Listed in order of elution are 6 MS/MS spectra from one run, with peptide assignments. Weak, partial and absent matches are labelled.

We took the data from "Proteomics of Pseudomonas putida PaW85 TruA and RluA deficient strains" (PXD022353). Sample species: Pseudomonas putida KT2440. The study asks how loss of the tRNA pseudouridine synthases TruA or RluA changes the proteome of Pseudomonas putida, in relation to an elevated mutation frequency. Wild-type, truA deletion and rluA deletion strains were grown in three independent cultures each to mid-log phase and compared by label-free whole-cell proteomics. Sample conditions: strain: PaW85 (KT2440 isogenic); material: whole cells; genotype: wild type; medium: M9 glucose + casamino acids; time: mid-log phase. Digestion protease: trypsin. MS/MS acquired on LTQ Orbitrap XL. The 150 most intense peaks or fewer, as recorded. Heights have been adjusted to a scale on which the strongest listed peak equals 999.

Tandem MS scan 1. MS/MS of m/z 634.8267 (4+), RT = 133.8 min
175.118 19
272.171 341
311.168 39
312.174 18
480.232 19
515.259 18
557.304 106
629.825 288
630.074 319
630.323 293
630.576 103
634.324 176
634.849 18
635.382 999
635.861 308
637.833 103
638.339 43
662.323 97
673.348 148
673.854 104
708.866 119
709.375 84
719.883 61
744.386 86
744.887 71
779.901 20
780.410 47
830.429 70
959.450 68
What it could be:
- QPARPEPAEAAAASFAPRPFAEPR picked at isotope +2, probability 0.80
- Q(+0.98)PARPEPAEAAAASFAPRPFAEPR picked at isotope +1, probability 0.10
Either deamidation, or the instrument picked a heavier isotope.
Matched peaks for the leading candidate:
y1+: 175.118
y2+: 272.171
y11++: 637.833
y12++: 673.348
y13++: 708.866
y14++: 744.386
y15++: 779.901
y19+++: 662.323
b9-NH3+: 959.450
b9-NH3++: 480.232
b10-H2O++: 515.259
precursor-H2O++++: 629.825
precursor-NH3++++: 630.074
precursor++++: 634.324
precursor-NH3++++ M+1: 630.323
precursor-NH3++++ M+2: 630.576
y11++ M+1: 638.339
y12++ M+1: 673.854
y14++ M+1: 744.887

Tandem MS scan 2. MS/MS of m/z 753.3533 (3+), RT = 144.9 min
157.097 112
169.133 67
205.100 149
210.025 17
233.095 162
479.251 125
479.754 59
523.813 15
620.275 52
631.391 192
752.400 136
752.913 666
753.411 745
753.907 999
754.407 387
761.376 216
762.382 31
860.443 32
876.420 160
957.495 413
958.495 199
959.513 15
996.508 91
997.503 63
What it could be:
- TMMTENFVSGTTPVSDNANLK picked at isotope +1, probability 0.60
- other, probability 0.40
Matched peaks:
y7+: 761.376
y8+: 860.443
y9+: 957.495
y9++: 479.251
b2+: 233.095
a2+: 205.100
y9++ M+1: 479.754
y7+ M+1: 762.382
y9+ M+1: 958.495

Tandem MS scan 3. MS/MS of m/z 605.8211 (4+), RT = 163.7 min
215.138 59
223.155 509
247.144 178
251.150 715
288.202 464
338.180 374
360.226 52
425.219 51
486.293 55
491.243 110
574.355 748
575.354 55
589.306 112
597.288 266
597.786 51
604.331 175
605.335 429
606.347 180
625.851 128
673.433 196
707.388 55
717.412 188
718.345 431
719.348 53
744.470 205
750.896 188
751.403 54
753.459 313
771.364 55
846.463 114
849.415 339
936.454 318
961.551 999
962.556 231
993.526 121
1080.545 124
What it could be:
- ADAKGNVDLAC(+57.02)DKFAVAVGSGILK picked at isotope +1, probability 0.55
- other, probability 0.45
Matched peaks:
y6+: 574.355
y7+: 673.433
y8+: 744.470
b8+: 771.364
b22++: 1080.545
b5-H2O+: 425.219
y6+ M+1: 575.354

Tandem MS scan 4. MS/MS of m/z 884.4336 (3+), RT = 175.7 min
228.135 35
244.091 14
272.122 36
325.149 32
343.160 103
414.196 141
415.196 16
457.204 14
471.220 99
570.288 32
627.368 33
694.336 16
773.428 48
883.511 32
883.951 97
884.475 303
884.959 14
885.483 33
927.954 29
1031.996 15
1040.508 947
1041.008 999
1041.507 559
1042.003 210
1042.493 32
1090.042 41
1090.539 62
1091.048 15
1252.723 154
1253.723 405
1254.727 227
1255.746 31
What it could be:
- LNNEVPQGLSSC(+57.02)IFTTDIREAER picked at isotope +2, probability 0.45
- LNNEVPQGLSSC(+57.02)IFTTDLREAER picked at isotope +2, probability 0.45
The I/L forms fit the peaks equally well.
Matched peaks for the leading candidate:
y6+: 773.428
y9+: 1090.539
y16++: 927.954
y18++: 1040.508
y19++: 1090.042
b2+: 228.135
b4+: 471.220
b5+: 570.288
y18-NH3++: 1031.996
b3-NH3+: 325.149
NE internal: 244.091
NEV internal: 343.160
NNEV internal: 457.204
y18++ M+1: 1041.008
y18++ M+2: 1041.507
y18++ M+3: 1042.003

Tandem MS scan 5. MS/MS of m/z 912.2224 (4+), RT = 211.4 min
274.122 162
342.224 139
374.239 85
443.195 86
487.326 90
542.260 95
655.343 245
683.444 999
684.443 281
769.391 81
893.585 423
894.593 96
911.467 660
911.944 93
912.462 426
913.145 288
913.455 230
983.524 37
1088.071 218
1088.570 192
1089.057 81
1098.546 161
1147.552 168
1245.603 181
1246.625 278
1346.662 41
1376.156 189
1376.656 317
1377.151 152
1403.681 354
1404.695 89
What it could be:
- AKGLLVEDQGAQC(+57.02)VFLEEFKNSDGDPLPVIVQK picked at isotope +2, probability 0.30
- AKGLLVEDQGAQC(+57.02)VFLDEFKNSEGDPLPVIVQK picked at isotope +2, probability 0.30
- other, probability 0.40
Different peptides fit this precursor.
Matched peaks for the leading candidate:
y3+: 374.239
y4+: 487.326
y6+: 683.444
y6++: 342.224
y8+: 893.585
y19++: 1088.071
b25++: 1376.156
y6+ M+1: 684.443
y8+ M+1: 894.593
y19++ M+1: 1088.570
b25++ M+1: 1376.656
b25++ M+2: 1377.151

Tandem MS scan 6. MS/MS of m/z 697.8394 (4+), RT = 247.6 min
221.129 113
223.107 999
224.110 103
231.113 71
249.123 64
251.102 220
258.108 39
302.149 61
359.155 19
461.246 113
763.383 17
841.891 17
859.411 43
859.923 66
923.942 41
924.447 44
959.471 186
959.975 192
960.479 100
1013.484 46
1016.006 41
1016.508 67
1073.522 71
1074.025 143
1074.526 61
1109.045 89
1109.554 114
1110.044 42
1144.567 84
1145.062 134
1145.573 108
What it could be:
- SYFTAADIAEFDKWKTQFDDFLK picked at isotope +2, probability 0.90
Intensity explained: 90%
Matched peaks:
y8+: 1013.484
y14++: 923.942
y15++: 959.471
y16++: 1016.006
y17++: 1073.522
y18++: 1109.045
y19++: 1144.567
y19+++: 763.383
b2+: 251.102
a2+: 223.107
FT-CO internal: 221.129
FT-H2O internal: 231.113
FT internal: 249.123
AAD internal: 258.108
TAAD internal: 359.155
a2+ M+1: 224.110
y14++ M+1: 924.447
y15++ M+1: 959.975
y15++ M+2: 960.479
y16++ M+1: 1016.508
y17++ M+1: 1074.025
y17++ M+2: 1074.526
y18++ M+1: 1109.554
y19++ M+1: 1145.062
y19++ M+2: 1145.573